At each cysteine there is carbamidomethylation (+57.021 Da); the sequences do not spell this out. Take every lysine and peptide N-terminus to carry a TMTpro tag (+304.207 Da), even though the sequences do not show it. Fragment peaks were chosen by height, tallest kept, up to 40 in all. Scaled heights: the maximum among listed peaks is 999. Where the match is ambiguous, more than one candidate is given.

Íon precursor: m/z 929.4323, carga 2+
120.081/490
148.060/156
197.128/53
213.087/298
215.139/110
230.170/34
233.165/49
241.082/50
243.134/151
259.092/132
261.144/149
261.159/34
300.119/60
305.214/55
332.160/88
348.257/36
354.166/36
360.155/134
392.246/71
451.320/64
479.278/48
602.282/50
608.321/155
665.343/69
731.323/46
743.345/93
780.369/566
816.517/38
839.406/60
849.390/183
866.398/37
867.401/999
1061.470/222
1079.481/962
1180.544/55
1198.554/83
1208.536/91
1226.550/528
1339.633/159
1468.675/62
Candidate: SSEGDSPDFLEELE - 99%
Elemental formula: C73[13C]7H121N15[15N]2O33; Error: +0.7 ppm; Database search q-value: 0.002; Species: Rattus norvegicus
Marked peaks:
m/z 867.401: b6
m/z 1079.481: b8
m/z 780.369: b5
m/z 1226.550: b9
m/z 120.081: imm(F)
m/z 213.087: int(PD)
m/z 1061.470: b8-H2O
m/z 849.390: b6-H2O
m/z 1339.633: b10
m/z 148.060: y1
m/z 608.321: b3
m/z 243.134: y2-H2O
m/z 261.144: y2
m/z 360.155: int(PDF)
m/z 259.092: int(EE)
m/z 1208.536: b9-H2O
m/z 1198.554: a9
m/z 392.246: b1
m/z 665.343: b4
m/z 1468.675: b11
m/z 839.406: a6
m/z 300.119: int(DSP)
m/z 305.214: intact tag
m/z 241.082: int(EE-H2O)
m/z 602.282: int(PDFLE)
m/z 233.165: int(FL-CO)
m/z 479.278: b2
m/z 731.323: int(PDFLEE)
m/z 261.159: int(FL)

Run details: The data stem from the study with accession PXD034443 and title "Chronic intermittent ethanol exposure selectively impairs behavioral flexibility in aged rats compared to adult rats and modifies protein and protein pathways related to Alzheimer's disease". The biological material was derived from Rattus norvegicus. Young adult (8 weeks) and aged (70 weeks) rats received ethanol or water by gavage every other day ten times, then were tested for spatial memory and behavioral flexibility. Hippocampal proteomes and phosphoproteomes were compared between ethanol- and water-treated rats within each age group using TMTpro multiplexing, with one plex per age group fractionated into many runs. Conditions of this sample: material: hippocampus; time: aged (70 weeks old at start); tmt mix: ethanol gavage and water gavage rats; fraction: 23. Protein digestion was performed with trypsin. The mass spectrometer was Q Exactive HF.